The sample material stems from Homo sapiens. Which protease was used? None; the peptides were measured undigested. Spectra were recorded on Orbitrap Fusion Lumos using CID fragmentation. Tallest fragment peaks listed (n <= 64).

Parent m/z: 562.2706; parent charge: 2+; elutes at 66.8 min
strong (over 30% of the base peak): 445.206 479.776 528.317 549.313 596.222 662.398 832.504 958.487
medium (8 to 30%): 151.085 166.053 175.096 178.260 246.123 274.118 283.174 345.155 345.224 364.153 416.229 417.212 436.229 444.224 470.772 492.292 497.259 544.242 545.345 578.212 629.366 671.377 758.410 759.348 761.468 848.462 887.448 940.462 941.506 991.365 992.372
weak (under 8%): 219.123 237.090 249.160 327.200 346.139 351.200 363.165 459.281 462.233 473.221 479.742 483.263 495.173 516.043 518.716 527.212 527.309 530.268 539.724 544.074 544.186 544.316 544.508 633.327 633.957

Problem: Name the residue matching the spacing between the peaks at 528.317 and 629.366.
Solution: The residue mass of threonine (T) is 101.048, which matches the gap of 101.049.

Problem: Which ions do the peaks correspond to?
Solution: 166.053 (y1 +M[+15.9949]) | 237.090 (y2 +A) | 495.173 (y4 +EE) | 596.222 (y5 +T) | 528.317 (b5) | 629.366 (b6 +T) | 758.410 (b7 +E) | 887.448 (b8 +E) | 958.487 (b9 +A) | 578.212 (y5-H2O) | 530.268 (prec-CH4SO²⁺) | 473.221 (int(ITEE))

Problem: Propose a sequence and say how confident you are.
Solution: IPFGITEEAM[+15.9949]
Probability: 99%

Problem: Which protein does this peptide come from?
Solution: Splicing factor U2AF 65 kDa subunit (U2AF2, P26368), residues 156 to 165.

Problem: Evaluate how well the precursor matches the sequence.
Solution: The theoretical m/z is 562.2706, which gives an error of -0.1 ppm.